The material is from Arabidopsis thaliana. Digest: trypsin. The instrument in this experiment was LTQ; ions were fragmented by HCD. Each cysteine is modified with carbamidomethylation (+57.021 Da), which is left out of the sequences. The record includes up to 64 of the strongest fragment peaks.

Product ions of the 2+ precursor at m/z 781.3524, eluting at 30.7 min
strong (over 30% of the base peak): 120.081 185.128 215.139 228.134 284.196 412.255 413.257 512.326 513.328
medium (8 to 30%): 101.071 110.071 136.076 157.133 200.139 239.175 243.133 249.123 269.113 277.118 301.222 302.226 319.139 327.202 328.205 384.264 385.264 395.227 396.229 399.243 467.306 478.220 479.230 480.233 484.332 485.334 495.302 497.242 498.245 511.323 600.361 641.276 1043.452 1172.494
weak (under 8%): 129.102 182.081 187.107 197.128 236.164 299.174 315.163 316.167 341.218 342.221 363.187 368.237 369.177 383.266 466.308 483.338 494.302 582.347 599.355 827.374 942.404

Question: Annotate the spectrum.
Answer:
120.081,Imm-F
129.102,y(1)-H2O
136.076,Imm-Y
215.139,a(2)
243.133,b(2)
363.187,y(3)
641.276,y(5)
827.374,y(7)
942.404,y(8)
1043.452,y(9)
1172.494,y(10)

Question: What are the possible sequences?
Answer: ELFETDSVYDSEK (0.99)